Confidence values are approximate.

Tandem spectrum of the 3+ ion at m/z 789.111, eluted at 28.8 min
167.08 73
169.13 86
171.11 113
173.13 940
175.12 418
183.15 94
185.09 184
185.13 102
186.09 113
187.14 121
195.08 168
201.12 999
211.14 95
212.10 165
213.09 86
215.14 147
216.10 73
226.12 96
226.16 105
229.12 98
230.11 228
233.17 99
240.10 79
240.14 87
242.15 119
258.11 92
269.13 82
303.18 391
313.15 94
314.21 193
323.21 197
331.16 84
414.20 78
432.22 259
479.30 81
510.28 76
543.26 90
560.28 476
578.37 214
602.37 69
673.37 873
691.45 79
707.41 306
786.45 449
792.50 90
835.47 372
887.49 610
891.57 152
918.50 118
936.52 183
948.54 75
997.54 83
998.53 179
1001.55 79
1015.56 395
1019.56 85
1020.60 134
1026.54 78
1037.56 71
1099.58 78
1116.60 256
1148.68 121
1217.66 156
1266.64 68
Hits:
* SILPPKGVVEQTTQTIIQEQR [secure]
Share of listed intensity explained: 75%
From protein: Band 7 domain-containing protein (NITMOv2_1147, A0A0K2G9F0)
Organism: Nitrospira moscoviensis
Observed mass: 2364.311 Da
Specificity: one end was not made by the enzyme
Marked peaks: b2 201.12, a2 173.13, y5 673.37, y7 887.49, y4 560.28, y6 786.45, y1 175.12, y8 1015.56, y2 303.18, y3 432.22, y9 1116.60, internal-QT 230.11, internal-PPKGVV 578.37, internal-PPK 323.21, b3 314.21, y8-NH3 998.53, internal-QT-H2O 212.10, y10 1217.66, b9 891.57, internal-TI 215.14, b10 1020.60, internal-TI-CO 187.14, b11 1148.68, internal-IQ 242.15, internal-PK 226.16, internal-VE 229.12, internal-LP 211.14, internal-LP-CO 183.15, internal-QTT-H2O 313.15, internal-EQ 258.11, b8 792.50, y4-NH3 543.26, internal-QTT 331.16, y8-H2O 997.54, internal-PPKGV 479.30, internal-EQ-H2O 240.10, y9-NH3 1099.58

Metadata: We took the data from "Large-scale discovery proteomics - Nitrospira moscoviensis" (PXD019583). Taxon: Nitrospira moscoviensis. Sample conditions: strain: M-1; genome: NZ_CP011801.1; material: cells; medium: NOB mineral salts medium with nitrite; setting: membrane bioreactor, steady state; extract: membrane protein fraction (DDM solubilised). Digestion enzyme: trypsin. Instrument used: Q Exactive.